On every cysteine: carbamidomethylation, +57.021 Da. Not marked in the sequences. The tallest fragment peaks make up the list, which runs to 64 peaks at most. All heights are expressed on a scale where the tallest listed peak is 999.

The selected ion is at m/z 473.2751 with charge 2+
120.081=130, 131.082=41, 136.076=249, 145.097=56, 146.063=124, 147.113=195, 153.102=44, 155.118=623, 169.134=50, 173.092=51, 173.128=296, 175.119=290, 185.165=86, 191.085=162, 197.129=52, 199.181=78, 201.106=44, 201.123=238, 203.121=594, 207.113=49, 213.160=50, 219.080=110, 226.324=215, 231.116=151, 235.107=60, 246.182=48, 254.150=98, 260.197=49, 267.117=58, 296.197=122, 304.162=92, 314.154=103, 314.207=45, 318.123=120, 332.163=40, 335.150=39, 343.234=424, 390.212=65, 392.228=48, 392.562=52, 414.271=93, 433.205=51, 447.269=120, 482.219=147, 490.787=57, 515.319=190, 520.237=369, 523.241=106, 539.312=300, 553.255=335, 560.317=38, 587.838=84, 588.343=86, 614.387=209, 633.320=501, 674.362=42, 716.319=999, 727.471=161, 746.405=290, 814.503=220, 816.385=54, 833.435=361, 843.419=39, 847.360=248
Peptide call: MSLVTAPVK 99%
PTMs: none | Molecular formula: C42H76N10O12S | Error: -0.9 ppm | Bond coverage: 8 of 8 | Organism: Rattus norvegicus | Neutral mass: 944.536 Da | Residues whose order the peaks leave open: none
Ions assigned: [(147.11, "y1 +K"), (246.18, "y2 +V"), (343.23, "y3 +P"), (414.27, "y4 +A"), (515.32, "y5 +T"), (614.39, "y6 +V"), (727.47, "y7 +L"), (814.50, "y8 +S"), (219.08, "b2 +MS"), (332.16, "b3 +L"), (314.15, "b3-H2O"), (191.09, "a2")]
Likely co-fragmented peptide: VMYAFCR, charge 2, m/z 473.72; its peaks: y1 175.12, b2 231.12, y2 335.15, y3 482.22, y4 553.26, y5 716.32, y6 847.36

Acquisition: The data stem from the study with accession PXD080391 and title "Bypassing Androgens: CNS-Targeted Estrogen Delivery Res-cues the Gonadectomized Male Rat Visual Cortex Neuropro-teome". Sample organism: Rattus norvegicus. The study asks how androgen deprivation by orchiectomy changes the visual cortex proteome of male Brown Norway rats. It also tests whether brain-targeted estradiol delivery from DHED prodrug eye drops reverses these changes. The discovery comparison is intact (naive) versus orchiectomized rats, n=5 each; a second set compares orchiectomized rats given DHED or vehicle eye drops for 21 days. Protease for the digest: trypsin. Spectra from Orbitrap Exploris 480.